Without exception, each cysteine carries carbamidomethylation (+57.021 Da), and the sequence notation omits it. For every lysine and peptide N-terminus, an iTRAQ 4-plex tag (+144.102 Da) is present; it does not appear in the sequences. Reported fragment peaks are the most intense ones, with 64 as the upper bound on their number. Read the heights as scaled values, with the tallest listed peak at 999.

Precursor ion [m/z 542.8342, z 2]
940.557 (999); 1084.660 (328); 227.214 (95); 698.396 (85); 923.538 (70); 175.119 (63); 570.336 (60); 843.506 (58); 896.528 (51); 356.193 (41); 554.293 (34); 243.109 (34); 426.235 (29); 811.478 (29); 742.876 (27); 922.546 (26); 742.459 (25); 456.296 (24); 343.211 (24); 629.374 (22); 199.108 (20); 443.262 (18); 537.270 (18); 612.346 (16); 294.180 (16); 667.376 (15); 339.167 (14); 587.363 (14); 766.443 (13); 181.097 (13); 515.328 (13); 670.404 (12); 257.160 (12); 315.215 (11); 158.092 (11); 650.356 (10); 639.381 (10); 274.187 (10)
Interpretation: PTINQLVR (very high, 99%)
Elemental formula: C45[13C]3H85N14[15N]O13
Monoisotopic mass: 1083.6522 Da
Share of listed intensity explained: 34%
Bond coverage: 7 of 7
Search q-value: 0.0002
Taxon: Neisseria gonorrhoeae
Observed mass: 1083.654 Da
Stretches of unproven order: none
Assigned peaks:
940.557 (999) "none"; 1084.660 (328) "p"; 227.214 (95) "none"; 698.396 (85) "b_5"; 923.538 (70) "none"; 175.119 (63) "y_1"; 570.336 (60) "b_4"; 843.506 (58) "y_7"; 896.528 (51) "none"; 356.193 (41) "none"; 554.293 (34) "none"; 243.109 (34) "none"; 426.235 (29) "none"; 811.478 (29) "b_6"; 742.876 (27) "none"; 922.546 (26) "none"; 742.459 (25) "y_6"; 456.296 (24) "b_3"; 343.211 (24) "b_2"; 629.374 (22) "y_5"; 199.108 (20) "none"; 443.262 (18) "none"; 537.270 (18) "none"; 612.346 (16) "y_5-NH3"; 294.180 (16) "none"; 667.376 (15) "none"; 339.167 (14) "none"; 587.363 (14) "none"; 766.443 (13) "none"; 181.097 (13) "none"; 515.328 (13) "y_4"; 670.404 (12) "a_5"; 257.160 (12) "y_2-NH3"; 315.215 (11) "a_2"; 158.092 (11) "y_1-NH3"; 650.356 (10) "none"; 639.381 (10) "none"; 274.187 (10) "y_2"

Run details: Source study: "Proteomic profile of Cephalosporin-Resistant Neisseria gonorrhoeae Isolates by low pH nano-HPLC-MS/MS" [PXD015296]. The sample was prepared from Neisseria gonorrhoeae. Sample details: material: cells; medium: GC agar; time: 20 h growth; extract: whole-cell lysate, tryptic peptides; itraq channels: reference strain ATCC 49226 (114) and three cephalosporin-resistant clinical isolates (115, 116, 117). Protease for the digest: trypsin. The instrument was Q Exactive.